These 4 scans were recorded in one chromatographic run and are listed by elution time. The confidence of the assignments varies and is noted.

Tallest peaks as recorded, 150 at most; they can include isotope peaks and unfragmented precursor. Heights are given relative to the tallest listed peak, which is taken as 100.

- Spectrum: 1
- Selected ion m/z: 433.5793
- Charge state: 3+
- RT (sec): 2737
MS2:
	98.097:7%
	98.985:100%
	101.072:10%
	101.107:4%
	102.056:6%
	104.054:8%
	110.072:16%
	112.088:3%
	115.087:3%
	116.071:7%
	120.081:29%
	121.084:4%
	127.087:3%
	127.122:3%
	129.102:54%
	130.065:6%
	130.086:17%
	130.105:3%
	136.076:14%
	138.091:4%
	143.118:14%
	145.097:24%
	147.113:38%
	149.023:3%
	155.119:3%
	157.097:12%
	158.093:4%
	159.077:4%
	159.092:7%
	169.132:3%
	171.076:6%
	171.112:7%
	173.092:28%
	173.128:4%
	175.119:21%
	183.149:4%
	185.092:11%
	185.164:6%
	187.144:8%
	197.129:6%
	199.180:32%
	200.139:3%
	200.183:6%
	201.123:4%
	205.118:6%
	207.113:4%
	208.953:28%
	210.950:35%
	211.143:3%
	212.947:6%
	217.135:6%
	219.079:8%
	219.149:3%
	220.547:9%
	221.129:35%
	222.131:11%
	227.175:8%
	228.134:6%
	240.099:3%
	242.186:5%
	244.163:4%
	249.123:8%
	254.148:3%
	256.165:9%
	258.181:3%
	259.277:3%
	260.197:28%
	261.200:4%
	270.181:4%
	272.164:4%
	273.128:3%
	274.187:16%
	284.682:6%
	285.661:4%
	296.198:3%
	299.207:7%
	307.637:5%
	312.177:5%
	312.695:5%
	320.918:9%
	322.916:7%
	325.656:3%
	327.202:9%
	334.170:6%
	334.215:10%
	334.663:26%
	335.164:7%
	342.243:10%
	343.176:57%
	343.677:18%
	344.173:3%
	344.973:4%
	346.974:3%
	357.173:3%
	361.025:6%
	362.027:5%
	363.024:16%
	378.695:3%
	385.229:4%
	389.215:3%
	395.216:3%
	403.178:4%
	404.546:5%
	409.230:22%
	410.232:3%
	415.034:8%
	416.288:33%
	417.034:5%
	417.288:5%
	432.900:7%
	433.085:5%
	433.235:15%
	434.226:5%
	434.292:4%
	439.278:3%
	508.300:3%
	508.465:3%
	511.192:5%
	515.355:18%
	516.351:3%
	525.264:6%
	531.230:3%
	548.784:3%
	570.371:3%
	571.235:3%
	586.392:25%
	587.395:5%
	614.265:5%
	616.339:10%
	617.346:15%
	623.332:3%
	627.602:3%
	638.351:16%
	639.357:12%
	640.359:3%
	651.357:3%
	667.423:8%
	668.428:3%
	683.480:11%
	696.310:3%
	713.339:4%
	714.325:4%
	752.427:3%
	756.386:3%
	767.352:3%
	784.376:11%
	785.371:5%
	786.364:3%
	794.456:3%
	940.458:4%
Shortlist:
1) DMRQT(-18.01)VAVGVIK - 70%
2) D(-18.01)MRQTVAVGVIK - 15%
Positional isomers that this scan does not fully resolve.
Fragment assignments (best match): imm. Q at 101.072 | imm. K at 101.107 | imm. M at 104.054 | imm. R-NH3 at 112.088 | y1-H2O at 129.102 | y1-NH3 at 130.086 | y1-H2O isotope at 130.105 | y1 at 147.113 | a2 at 219.079 | y2-H2O at 242.186 | y5++ at 258.181 | y2 at 260.197 | y2 isotope at 261.200 | b5++ at 307.637 | b6++ at 357.173 | b3 at 403.178 | y4 at 416.288 | y4 isotope at 417.288 | y5 at 515.355 | b4 at 531.230 | y6 at 586.392 | y6 isotope at 587.395 | b5 at 614.265 | b6-NH3 at 696.310 | b6 at 713.339 | a7 at 756.386 | b7-NH3 at 767.352 | b7 at 784.376 | b9 at 940.458

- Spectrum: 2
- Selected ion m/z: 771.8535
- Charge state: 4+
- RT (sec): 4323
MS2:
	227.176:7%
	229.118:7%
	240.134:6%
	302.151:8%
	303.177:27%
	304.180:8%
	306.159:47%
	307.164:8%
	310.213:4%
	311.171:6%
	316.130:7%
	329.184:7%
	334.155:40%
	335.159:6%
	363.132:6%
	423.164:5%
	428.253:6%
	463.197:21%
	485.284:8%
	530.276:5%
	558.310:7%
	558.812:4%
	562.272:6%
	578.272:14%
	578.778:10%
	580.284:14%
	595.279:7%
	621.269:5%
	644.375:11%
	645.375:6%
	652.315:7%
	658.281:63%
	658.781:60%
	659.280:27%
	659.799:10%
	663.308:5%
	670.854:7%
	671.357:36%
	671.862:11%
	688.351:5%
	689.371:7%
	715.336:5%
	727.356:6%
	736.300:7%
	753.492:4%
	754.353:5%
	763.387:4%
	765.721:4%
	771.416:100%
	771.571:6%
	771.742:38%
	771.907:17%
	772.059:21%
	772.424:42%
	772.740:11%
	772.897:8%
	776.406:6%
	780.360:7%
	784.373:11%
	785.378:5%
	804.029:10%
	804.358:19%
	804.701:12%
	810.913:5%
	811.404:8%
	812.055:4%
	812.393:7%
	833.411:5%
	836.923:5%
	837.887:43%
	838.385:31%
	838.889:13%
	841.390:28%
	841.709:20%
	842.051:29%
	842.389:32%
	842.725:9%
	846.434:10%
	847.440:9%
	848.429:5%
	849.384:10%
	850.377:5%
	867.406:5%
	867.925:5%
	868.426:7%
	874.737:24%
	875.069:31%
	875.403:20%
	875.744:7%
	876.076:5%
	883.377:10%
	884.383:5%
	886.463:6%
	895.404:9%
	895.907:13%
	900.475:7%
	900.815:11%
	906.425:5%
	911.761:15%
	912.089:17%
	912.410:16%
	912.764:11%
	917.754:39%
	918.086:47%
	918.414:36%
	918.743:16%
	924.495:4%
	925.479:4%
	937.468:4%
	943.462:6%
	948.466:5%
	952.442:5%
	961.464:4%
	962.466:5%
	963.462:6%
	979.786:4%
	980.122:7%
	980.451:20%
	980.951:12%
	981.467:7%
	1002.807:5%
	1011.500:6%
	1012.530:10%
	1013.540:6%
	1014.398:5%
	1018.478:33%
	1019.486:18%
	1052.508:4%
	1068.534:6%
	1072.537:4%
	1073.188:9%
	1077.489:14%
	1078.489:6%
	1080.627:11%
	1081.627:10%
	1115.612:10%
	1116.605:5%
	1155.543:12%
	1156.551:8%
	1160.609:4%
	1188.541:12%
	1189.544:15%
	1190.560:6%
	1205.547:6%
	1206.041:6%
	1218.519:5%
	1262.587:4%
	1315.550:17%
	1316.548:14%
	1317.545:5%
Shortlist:
1) FWEVIS(-18.01)DEHGIDPTGTYHGDSDLQLDR - 35%
2) FWEVISD(-18.01)EHGIDPTGTYHGDSDLQLDR - 35%
3) FWEVISDE(-18.01)HGIDPTGTYHGDSDLQLDR - 20%
Positional isomers that this scan does not fully resolve.
Taxon: Homo sapiens
Fragment assignments (best match): a2 at 306.159 | a2 isotope at 307.164 | b2 at 334.155 | b2 isotope at 335.159 | b3 at 463.197 | b4 at 562.272 | y10++ at 578.272 | y10++ isotope at 578.778 | y5 at 644.375 | y5 isotope at 645.375 | y11++ at 659.799 | b13++ at 754.353 | y14-H2O++ at 780.360 | y22+++ at 804.029 | y22+++ isotope at 804.358 | y15++ at 837.887 | y15++ isotope at 838.385 | y15++ 2nd isotope at 838.889 | b7-H2O at 841.390 | y23+++ at 841.709 | y7 at 846.434 | y7 isotope at 847.440 | y24+++ at 874.737 | y24+++ isotope at 875.069 | y24+++ 2nd isotope at 875.403 | y24+++ 3rd isotope at 875.744 | y16++ at 895.404 | y16++ isotope at 895.907 | y25+++ at 917.754 | y25+++ isotope at 918.086 | y25+++ 2nd isotope at 918.414 | y25+++ 3rd isotope at 918.743 | y8-H2O at 943.462 | y8 at 961.464 | y8 isotope at 962.466 | y8 2nd isotope at 963.462 | y26+++ at 979.786 | y26+++ isotope at 980.122 | y18++ at 980.451 | y18++ isotope at 980.951 | y9 at 1018.478 | y9 isotope at 1019.486 | y10 at 1155.543 | y10 isotope at 1156.551 | y22++ at 1205.547 | y22++ isotope at 1206.041

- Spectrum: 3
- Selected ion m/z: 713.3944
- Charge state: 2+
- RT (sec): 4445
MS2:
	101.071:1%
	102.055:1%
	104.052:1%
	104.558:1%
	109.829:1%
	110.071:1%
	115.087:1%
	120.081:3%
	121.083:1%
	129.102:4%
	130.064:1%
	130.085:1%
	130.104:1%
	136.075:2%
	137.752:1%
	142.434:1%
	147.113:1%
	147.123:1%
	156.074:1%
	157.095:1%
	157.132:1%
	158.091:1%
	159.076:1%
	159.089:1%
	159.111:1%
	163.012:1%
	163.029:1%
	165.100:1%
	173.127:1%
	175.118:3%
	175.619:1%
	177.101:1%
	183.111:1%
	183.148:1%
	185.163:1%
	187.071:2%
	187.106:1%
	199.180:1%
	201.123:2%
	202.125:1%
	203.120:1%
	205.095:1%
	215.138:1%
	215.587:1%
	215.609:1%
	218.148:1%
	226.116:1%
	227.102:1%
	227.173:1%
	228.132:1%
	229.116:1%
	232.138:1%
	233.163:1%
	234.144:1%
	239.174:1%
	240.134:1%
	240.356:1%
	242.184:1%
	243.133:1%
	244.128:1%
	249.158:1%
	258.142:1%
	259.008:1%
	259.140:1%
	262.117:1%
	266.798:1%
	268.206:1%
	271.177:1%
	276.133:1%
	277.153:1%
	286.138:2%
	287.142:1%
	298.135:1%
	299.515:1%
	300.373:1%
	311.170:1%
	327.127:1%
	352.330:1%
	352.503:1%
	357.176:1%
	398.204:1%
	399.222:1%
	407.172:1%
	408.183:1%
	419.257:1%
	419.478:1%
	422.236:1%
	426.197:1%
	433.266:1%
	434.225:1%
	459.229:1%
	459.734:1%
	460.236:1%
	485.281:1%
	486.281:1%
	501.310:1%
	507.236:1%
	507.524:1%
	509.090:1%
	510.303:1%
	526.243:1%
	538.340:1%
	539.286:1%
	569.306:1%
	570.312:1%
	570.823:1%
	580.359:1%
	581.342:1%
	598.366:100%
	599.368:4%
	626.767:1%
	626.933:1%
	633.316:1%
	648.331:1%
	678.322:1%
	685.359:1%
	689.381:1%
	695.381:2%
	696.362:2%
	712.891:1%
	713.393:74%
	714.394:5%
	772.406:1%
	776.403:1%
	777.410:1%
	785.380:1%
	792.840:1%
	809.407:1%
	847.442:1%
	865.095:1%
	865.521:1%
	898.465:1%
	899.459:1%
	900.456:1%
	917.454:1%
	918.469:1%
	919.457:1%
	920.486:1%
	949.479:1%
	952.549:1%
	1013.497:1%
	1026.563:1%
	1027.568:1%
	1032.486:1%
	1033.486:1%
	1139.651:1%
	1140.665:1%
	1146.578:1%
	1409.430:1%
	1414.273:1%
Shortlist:
1) DAVLKLTDFGFAK picked at isotope +1 - 85%
Formula: C67H105N15O19
Explained intensity: 36%
Bond coverage: 9 of 12
Taxon: Homo sapiens
Fragment assignments: imm. F at 120.081 | imm. F isotope at 121.083 | y1-H2O at 129.102 | y1-NH3 at 130.085 | y1-H2O isotope at 130.104 | y1 at 147.113 | a2 at 159.076 | b2 at 187.071 | y2-NH3 at 201.123 | y2-NH3 isotope at 202.125 | y2 at 218.148 | a3 at 258.142 | b3 at 286.138 | b3 isotope at 287.142 | b4 at 399.222 | y4 at 422.236 | y5 at 569.306 | y5 isotope at 570.312 | parent++ at 712.891 | parent++ isotope at 713.393 | y7 at 785.380 | y8 at 898.465 | y9 at 1026.563 | y9 isotope at 1027.568 | y10 at 1139.651

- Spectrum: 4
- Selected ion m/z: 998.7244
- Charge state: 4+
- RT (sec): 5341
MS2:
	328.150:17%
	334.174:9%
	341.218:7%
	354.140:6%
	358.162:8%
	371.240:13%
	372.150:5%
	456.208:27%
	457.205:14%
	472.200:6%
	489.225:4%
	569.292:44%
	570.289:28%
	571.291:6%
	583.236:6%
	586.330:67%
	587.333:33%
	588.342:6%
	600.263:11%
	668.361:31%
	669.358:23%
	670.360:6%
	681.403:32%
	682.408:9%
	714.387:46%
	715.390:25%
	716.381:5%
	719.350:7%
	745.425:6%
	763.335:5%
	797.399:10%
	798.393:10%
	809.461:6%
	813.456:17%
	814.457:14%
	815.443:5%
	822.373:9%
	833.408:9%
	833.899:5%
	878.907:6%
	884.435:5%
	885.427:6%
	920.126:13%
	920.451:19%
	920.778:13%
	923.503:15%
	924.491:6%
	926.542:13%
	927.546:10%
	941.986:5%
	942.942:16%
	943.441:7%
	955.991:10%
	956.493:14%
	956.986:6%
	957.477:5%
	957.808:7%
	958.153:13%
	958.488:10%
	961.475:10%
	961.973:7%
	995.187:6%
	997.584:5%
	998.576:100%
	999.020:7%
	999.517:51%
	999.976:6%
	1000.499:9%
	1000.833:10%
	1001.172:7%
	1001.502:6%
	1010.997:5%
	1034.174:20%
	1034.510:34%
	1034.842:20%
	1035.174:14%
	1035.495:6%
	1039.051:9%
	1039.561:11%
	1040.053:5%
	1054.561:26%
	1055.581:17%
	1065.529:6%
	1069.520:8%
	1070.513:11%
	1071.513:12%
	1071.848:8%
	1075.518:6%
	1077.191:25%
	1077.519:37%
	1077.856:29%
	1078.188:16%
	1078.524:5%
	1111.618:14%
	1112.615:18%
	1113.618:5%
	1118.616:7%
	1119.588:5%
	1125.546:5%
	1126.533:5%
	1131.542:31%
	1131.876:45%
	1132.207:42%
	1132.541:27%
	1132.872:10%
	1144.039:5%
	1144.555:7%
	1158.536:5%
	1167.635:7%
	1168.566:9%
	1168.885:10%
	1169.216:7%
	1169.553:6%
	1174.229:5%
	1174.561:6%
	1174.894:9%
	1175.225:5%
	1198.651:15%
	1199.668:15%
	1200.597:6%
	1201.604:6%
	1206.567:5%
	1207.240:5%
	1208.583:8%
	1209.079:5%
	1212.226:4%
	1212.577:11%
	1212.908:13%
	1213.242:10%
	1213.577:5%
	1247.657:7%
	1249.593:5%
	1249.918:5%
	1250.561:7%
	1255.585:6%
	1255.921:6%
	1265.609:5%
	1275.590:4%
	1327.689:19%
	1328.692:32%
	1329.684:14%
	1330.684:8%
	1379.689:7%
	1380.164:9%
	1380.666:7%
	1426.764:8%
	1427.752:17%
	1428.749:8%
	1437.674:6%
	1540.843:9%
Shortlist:
1) DIENQYETQITQIEHEVSSSGQEVQ(+0.98)SSAKEVTQLR - 75%
2) DIENQYETQITQIEHEVSSSGQEVQSSAKEVTQ(+0.98)LR - 10%
Positional isomers that this scan does not fully resolve.
Taxon: Homo sapiens
Fragment assignments (best match): internal ENQ-H2O at 354.140 | b3 at 358.162 | internal ENQ at 372.150 | b4 at 472.200 | b5-NH3 at 583.236 | b5 at 600.263 | y6 at 745.425 | b6 at 763.335 | y25+++ at 920.126 | y8-H2O at 926.542 | y8-H2O isotope at 927.546 | y18++ at 961.475 | y18++ isotope at 961.973 | y27+++ at 1000.499 | y27+++ isotope at 1000.833 | y27+++ 2nd isotope at 1001.172 | y27+++ 3rd isotope at 1001.502 | y19++ at 1010.997 | y28+++ at 1034.174 | y28+++ isotope at 1034.510 | y28+++ 2nd isotope at 1034.842 | y28+++ 3rd isotope at 1035.174 | b18-H2O++ at 1070.513 | y20++ at 1075.518 | y29+++ at 1077.191 | y29+++ isotope at 1077.519 | y29+++ 2nd isotope at 1077.856 | y29+++ 3rd isotope at 1078.188 | y10 at 1118.616 | y30+++ at 1131.542 | y30+++ isotope at 1131.876 | y30+++ 2nd isotope at 1132.207 | y30+++ 3rd isotope at 1132.541 | y21++ at 1144.039 | y31+++ at 1174.229 | y31+++ isotope at 1174.561 | y31+++ 2nd isotope at 1174.894 | y31+++ 3rd isotope at 1175.225 | y22++ at 1208.583 | y22++ isotope at 1209.079 | y11 at 1247.657 | b22-NH3++ at 1250.561 | y12-H2O at 1328.692 | y12-H2O isotope at 1329.684 | y12-H2O 2nd isotope at 1330.684 | y25++ at 1379.689 | b25++ at 1437.674

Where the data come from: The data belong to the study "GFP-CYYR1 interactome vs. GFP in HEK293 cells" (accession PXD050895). The sample analysed here came from Homo sapiens. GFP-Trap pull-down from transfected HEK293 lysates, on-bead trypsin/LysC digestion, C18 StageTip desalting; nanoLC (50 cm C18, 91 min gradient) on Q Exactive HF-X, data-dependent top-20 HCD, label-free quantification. Cleaved with trypsin. Instrument: Q Exactive HF-X; fragmentation: HCD.